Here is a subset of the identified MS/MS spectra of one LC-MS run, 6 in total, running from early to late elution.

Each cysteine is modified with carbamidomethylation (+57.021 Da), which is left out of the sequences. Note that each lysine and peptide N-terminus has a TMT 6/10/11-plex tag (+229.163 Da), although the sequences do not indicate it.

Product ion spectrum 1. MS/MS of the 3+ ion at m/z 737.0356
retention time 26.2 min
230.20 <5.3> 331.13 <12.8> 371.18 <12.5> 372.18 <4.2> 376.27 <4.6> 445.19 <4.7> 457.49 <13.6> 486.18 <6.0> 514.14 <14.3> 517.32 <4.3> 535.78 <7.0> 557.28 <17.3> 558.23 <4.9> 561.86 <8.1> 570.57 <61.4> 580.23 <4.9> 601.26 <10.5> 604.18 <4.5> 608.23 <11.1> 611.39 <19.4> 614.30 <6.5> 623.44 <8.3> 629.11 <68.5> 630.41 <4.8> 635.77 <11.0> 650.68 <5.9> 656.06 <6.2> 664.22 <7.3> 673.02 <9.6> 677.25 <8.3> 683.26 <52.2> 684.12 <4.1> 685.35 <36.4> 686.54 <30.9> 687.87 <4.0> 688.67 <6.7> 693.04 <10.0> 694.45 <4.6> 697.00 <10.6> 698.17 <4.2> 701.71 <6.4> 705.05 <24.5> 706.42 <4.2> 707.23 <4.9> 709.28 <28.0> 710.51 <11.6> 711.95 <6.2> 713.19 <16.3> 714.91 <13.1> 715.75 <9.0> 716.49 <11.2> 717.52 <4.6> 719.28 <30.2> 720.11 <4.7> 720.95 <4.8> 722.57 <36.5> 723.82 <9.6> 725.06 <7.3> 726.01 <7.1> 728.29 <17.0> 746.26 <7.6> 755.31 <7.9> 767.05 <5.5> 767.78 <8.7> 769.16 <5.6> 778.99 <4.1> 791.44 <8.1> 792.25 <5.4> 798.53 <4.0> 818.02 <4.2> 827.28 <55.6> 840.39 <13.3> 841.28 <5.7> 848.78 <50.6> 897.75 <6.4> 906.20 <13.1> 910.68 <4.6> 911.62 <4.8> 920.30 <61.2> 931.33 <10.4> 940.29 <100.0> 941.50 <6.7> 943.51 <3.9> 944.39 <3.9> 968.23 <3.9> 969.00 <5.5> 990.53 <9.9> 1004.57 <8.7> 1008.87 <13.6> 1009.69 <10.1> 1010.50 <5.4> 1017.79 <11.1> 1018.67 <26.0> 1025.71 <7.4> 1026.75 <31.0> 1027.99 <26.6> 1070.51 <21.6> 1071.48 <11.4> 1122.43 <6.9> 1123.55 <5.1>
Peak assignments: 331.13 = b1, 371.18 = y3, 372.18 = y3 13C, 457.49 = y11(3+) or y7(2+), 557.28 = b3, 558.23 = b3 13C, 570.57 = y9(2+), 611.39 = y5-NH3, 614.30 = b4, 685.35 = y11(2+), 791.44 = b12(2+), 798.53 = y13(2+), 827.28 = y14(2+), 840.39 = b6, 841.28 = b6 13C, 920.30 = b14(2+), 940.29 = y16(2+), 1070.51 = b8, 1071.48 = b8 13C
Top hit: TPEGPETEPEREQEPVR (99%)

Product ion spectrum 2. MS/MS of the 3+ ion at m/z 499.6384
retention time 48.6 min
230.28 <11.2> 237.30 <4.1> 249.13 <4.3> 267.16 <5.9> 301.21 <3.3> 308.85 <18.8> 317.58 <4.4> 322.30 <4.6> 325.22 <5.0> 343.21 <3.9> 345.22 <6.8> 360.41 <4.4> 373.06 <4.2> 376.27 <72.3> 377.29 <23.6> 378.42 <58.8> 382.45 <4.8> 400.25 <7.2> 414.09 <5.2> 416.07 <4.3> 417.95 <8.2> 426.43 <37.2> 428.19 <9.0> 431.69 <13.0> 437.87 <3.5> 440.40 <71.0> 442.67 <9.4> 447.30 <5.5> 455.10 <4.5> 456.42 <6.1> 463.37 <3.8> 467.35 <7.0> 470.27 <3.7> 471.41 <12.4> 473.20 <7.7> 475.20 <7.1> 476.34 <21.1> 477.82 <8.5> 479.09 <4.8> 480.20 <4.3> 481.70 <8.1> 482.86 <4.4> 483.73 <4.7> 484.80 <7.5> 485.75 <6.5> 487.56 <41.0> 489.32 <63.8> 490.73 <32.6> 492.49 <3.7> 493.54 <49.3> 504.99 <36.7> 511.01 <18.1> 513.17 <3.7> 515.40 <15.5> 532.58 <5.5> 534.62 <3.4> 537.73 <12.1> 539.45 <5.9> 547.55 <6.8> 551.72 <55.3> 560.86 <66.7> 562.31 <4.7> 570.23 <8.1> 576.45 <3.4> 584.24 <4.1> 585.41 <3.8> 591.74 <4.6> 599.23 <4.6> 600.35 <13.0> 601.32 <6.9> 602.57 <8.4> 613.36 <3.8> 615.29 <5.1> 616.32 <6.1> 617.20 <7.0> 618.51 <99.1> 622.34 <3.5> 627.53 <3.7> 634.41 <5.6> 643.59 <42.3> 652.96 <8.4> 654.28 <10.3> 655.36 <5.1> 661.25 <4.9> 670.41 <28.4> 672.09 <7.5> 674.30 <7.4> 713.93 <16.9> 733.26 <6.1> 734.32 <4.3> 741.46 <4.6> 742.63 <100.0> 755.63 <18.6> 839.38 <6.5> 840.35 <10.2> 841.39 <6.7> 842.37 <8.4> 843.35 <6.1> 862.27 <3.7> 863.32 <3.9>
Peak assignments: 376.27 = y1, 377.29 = y1 13C, 378.42 = y4(2+), 428.19 = y5(2+), 440.40 = b5(2+), 471.41 = y2-H2O, 487.56 = a2, 489.32 = y2, 504.99 = b6(2+), 515.40 = b2, 618.51 = y3, 643.59 = b3, 742.63 = b4, 755.63 = y4
Top hit: WVQVHELK (99%)

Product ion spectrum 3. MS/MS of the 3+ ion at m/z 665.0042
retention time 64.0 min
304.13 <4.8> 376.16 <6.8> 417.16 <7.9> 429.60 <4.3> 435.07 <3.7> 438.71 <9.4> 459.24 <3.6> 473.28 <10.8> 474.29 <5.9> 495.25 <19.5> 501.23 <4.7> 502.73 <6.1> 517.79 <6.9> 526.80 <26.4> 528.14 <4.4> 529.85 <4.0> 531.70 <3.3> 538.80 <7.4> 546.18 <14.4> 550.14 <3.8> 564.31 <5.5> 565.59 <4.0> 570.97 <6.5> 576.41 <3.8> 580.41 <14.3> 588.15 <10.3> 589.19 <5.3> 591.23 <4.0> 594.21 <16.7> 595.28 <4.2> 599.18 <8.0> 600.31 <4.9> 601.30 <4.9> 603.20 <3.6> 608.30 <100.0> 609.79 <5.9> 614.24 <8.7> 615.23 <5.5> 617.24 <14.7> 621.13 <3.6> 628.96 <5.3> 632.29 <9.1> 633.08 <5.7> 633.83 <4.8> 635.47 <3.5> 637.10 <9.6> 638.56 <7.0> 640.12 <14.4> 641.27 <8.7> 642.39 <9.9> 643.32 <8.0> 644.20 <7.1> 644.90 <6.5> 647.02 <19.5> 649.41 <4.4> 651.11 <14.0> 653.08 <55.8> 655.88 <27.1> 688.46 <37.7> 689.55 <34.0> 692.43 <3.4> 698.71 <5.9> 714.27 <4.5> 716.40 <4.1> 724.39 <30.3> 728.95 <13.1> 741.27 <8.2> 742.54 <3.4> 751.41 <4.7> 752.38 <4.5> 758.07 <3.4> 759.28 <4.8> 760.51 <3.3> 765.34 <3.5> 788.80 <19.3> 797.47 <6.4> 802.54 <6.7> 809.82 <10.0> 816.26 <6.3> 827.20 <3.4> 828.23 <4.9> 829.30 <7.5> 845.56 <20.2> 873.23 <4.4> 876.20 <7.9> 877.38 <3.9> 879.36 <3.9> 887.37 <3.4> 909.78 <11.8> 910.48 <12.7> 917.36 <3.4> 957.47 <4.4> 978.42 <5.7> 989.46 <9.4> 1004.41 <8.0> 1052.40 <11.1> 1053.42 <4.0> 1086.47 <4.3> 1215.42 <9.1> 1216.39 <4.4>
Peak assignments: 304.13 = y2, 417.16 = y3, 459.24 = y8(2+), 502.73 = y9(2+), 546.18 = y4, 580.41 = b8-H2O(2+), 617.24 = y5, 653.08 = b9(2+), 688.46 = y6, 724.39 = b11(2+), 788.80 = b12(2+), 816.26 = y7, 845.56 = b13(2+), 909.78 = b14(2+), 917.36 = y8, 989.46 = b6, 1004.41 = y9
Top hit: CAQTWLSTQAAELER (90%)

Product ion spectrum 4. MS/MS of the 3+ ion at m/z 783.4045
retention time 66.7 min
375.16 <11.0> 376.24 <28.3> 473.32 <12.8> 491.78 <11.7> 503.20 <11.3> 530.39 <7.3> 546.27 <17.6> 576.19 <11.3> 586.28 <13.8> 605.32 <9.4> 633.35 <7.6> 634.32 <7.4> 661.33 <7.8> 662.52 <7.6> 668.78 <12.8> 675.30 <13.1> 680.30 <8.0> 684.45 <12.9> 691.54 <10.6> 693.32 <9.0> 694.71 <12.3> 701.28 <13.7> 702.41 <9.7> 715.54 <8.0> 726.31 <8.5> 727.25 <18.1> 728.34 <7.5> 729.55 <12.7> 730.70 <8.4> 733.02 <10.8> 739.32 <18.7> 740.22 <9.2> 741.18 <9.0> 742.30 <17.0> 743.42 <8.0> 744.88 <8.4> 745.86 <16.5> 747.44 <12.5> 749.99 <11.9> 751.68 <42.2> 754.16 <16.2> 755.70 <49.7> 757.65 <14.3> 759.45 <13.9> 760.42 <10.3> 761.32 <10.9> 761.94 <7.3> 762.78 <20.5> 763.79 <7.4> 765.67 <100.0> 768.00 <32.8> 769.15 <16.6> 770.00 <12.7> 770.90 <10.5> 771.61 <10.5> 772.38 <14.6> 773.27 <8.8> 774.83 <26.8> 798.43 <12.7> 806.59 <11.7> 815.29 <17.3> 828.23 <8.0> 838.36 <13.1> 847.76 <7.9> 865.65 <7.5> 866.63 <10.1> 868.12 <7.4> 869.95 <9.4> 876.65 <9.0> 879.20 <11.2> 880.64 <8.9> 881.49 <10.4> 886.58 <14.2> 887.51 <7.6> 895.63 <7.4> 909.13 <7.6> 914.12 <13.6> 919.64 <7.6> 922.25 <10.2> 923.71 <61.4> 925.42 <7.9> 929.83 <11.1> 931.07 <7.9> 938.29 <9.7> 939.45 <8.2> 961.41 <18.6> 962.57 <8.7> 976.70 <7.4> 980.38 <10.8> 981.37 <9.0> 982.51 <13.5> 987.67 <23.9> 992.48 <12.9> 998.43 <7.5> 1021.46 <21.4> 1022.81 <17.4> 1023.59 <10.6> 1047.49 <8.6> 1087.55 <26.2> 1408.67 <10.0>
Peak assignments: 375.16 = y3, 503.20 = y4, 798.43 = b6, 923.71 = b16(2+), 982.51 = b8, 987.67 = b17(2+), 1047.49 = y9, 1087.55 = b19(2+)
Top hit: LQAANAALGDFSSEQLQAER (90%)

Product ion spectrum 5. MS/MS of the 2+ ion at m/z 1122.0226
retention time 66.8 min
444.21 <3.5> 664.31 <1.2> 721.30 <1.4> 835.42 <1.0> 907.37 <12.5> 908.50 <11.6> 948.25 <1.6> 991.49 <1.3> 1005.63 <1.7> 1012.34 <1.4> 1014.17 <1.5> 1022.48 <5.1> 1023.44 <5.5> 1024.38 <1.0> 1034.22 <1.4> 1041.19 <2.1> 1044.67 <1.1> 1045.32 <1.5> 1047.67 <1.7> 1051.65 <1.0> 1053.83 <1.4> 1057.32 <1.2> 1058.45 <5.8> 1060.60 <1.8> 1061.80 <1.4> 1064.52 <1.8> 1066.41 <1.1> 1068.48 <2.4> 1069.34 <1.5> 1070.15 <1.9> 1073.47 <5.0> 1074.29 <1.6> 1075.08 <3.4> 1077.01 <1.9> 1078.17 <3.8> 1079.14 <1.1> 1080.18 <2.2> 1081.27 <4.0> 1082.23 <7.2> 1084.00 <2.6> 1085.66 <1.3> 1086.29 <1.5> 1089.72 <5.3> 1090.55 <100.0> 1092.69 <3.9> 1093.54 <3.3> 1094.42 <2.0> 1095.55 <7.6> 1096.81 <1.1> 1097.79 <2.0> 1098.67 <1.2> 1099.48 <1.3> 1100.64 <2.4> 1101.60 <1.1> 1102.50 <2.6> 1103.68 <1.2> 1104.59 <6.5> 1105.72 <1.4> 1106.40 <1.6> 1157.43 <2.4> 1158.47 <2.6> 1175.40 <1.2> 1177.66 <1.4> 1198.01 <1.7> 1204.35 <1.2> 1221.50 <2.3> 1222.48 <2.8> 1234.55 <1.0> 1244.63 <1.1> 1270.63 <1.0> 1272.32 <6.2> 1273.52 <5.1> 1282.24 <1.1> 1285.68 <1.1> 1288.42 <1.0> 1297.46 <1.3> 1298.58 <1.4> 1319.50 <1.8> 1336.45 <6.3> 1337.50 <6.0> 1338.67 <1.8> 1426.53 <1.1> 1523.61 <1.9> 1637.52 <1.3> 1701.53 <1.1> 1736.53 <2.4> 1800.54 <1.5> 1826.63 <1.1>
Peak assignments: 444.21 = b2, 907.37 = y8, 1022.48 = y9, 1221.50 = b8, 1336.45 = b9, 1337.50 = b9 13C
Top hit: VDVM(ox)QQCDDGWFVGVSR (90%)

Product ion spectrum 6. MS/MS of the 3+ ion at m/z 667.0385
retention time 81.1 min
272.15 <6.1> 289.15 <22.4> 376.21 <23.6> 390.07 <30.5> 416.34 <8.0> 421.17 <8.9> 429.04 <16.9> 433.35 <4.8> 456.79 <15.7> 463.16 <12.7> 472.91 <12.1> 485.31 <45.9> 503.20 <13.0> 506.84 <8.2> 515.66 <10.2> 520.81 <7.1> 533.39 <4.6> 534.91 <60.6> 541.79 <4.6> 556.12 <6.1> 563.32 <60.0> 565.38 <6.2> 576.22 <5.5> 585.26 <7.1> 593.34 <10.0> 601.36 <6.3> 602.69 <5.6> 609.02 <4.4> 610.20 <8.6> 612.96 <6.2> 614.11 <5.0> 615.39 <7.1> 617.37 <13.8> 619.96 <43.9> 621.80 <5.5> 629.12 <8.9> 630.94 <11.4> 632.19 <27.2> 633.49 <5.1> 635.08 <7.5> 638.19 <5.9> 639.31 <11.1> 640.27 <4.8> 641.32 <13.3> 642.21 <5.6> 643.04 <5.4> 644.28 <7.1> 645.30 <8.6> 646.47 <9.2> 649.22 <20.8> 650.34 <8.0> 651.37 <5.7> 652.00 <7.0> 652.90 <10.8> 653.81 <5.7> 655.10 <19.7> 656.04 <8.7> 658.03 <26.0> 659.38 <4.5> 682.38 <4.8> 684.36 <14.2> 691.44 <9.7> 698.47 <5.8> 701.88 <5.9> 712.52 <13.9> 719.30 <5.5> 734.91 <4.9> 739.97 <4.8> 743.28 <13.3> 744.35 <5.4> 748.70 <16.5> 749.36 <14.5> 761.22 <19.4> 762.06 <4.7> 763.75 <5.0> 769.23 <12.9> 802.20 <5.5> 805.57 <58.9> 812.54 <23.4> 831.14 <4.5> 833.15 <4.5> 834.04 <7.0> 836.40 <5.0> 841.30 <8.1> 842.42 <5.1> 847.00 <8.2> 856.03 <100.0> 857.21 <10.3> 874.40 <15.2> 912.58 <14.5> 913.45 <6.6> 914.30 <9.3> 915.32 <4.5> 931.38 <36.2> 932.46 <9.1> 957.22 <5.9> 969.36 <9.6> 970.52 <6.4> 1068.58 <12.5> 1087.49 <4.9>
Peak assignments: 289.15 = y2, 390.07 = y3, 485.31 = b9(2+), 503.20 = y4, 515.66 = y9(2+), 534.91 = b10(2+), 563.32 = b11(2+), 619.96 = b12(2+), 632.19 = y5, 641.32 = b5, 642.21 = b5 13C, 644.28 = y12(2+), 684.36 = b13(2+) or a6, 712.52 = b6, 743.28 = y6-H2O, 748.70 = b14(2+), 761.22 = y6, 762.06 = y6 13C, 805.57 = b15(2+), 841.30 = b7, 842.42 = b7 13C, 847.00 = b16-H2O(2+), 856.03 = b16(2+), 874.40 = y7, 912.58 = b8, 931.38 = y8, 932.46 = y8 13C, 969.36 = b9, 970.52 = b9 13C, 1068.58 = b10, 1087.49 = y10
Top hit: VAGALAEAGVGLEEITNR (99%)

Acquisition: Derived from Sus scrofa domesticus. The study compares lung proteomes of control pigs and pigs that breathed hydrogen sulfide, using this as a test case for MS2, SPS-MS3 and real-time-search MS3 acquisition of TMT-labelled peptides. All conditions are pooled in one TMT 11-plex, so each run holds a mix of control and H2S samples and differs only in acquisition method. Sample conditions: material: lung tissue; tmt mix: control and hydrogen sulfide inhalation lung samples; fraction: fraction 4. Protease: trypsin. Mass spectrometer: Orbitrap Fusion Lumos. Fragmentation method: CID. Fragments were measured at unit resolution, so match them within 0.5 m/z.